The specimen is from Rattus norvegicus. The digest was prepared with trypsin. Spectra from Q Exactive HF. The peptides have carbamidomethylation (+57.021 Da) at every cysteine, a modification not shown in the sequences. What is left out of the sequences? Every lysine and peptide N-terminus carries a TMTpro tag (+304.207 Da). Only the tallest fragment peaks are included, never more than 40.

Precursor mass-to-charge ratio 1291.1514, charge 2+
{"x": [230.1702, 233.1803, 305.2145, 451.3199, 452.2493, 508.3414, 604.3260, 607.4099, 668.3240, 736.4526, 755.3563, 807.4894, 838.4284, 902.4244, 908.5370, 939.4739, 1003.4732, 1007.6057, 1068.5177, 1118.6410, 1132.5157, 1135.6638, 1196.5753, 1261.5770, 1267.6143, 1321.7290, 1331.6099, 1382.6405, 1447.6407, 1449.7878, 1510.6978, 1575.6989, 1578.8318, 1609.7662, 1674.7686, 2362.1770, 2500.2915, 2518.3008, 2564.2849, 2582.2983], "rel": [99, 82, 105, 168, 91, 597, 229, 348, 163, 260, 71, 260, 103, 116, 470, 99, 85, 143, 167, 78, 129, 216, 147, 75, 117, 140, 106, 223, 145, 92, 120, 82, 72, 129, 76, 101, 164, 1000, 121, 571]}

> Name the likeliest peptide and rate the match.
M[+15.9949]TDSFTEQADQVTAEVGK
Match probability: 99%

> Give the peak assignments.
305.2145 → whole tag
451.3199 → y1
452.2493 → b1
508.3414 → y2
604.3260 → b3-CH4SO
607.4099 → y3
668.3240 → b3
736.4526 → y4
755.3563 → b4
807.4894 → y5
838.4284 → b5-CH4SO
902.4244 → b5
908.5370 → y6
939.4739 → b6-CH4SO
1003.4732 → b6
1007.6057 → y7
1068.5177 → b7-CH4SO
1118.6410 → y8-NH3
1132.5157 → b7
1135.6638 → y8
1196.5753 → b8-CH4SO
1267.6143 → b9-CH4SO
1321.7290 → y10
1331.6099 → b9
1382.6405 → b10-CH4SO
1449.7878 → y11
1510.6978 → b11-CH4SO
1578.8318 → y12
1609.7662 → b12-CH4SO

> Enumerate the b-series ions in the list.
b1, b3, b4, b5, b6, b7 and b9.

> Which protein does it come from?
Dihydropteridine reductase (Qdpr, P11348), residues 53 to 70.

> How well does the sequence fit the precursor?
By calculation the m/z is 1291.1510, which means an error of +0.3 ppm.